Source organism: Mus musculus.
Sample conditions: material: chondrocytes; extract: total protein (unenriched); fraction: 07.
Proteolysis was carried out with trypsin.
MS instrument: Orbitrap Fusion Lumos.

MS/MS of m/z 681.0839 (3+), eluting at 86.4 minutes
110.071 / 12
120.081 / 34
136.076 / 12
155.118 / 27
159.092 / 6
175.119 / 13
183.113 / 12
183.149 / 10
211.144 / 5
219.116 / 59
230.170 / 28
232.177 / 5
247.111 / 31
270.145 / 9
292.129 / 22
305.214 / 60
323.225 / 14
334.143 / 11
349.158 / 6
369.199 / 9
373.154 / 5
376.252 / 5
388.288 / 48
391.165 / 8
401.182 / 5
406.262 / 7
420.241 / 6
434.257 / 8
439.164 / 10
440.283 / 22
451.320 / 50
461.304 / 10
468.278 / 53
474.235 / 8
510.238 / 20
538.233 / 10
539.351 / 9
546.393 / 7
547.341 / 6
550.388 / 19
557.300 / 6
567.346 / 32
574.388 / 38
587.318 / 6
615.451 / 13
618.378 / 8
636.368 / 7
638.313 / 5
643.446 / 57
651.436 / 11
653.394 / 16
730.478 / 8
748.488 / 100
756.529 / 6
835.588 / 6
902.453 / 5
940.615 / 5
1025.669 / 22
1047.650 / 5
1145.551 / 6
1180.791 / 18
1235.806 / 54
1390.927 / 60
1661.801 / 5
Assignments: 120.081 -> imm(F), 183.113 -> b2-CH4SO, 219.116 -> a2, 247.111 -> b2, 270.145 -> b3-CH4SO, 292.129 -> SGF internal, 305.214 -> intact tag, 334.143 -> b3, 373.154 -> b4-H2O, 391.165 -> b4, 451.320 -> y1, 474.235 -> b5-CH4SO, 510.238 -> a5, 538.233 -> b5, 550.388 -> y2, 587.318 -> b6-CH4SO, 643.446 -> PLK(tmtpro) internal, 651.436 -> y3, 730.478 -> y4-H2O, 748.488 -> y4, 756.529 -> IPLK(tmtpro) internal, 940.615 -> PLK(tmtpro)PTV internal, 1180.791 -> y5, 1390.927 -> y7
First choice: M(ox)VSGFIPLK(tmtpro)PTVK(tmtpro) [almost certain]
Molecular formula: C83[13C]14H163N17[15N]4O23S
Calculated monoisotopic mass: 2040.2303 Da
Share of listed intensity explained: 52%
Backbone bonds with an ion: 10 of 12
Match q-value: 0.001
Precursor neutral mass: 2040.230 Da
Order not shown by the fragments: M1-V2, P7-L8